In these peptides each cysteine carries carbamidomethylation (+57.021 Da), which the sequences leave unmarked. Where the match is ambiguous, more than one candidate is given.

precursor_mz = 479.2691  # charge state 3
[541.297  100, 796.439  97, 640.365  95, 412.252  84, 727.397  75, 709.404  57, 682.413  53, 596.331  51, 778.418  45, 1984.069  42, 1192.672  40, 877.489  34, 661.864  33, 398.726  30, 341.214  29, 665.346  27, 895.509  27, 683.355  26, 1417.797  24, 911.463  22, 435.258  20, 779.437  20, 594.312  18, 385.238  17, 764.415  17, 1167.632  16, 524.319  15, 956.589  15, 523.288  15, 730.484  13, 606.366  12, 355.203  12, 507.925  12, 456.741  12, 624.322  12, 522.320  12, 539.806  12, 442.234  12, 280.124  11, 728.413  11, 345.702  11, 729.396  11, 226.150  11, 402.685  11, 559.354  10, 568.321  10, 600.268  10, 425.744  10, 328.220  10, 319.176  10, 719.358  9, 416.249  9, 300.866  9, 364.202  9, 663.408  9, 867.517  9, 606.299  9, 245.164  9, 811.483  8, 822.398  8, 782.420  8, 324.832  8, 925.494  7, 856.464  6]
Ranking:
- LMHK[+86.0368]LSVEAPPK - 0.90
Modified residues: hydroxyisobutyrylation on K4
Formula: C65H110N16O18S
Error: -3.5 ppm
Bonds covered: 7 of 11
From protein: IST1 homolog (Ist1, Q9CX00)
Location: 148-159
Order taken from the database: M2-K4, P10-K12
Peak assignments: 328.220: internal K[+86.0368]L; 341.214: y3; 355.203: b5++; 364.202: y7++; 398.726: b6++; 412.252: y4; 523.288: y5-H2O; 541.297: y5; 596.331: b4; 640.365: y6; 661.864: y11++; 709.404: b5; 727.397: y7; 778.418: b6-H2O; 796.439: b6; 877.489: b7-H2O; 895.509: b7

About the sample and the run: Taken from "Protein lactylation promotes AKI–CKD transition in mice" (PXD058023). Sampled organism(s): Mus musculus. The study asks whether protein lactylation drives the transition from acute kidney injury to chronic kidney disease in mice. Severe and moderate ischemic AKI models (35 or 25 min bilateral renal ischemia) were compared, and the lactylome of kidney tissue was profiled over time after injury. Recorded for this sample: material: kidney. The digest was prepared with trypsin. The instrument used was timsTOF Pro. Fragment m/z values are singly charged equivalents where a charge could be assigned, and as recorded otherwise.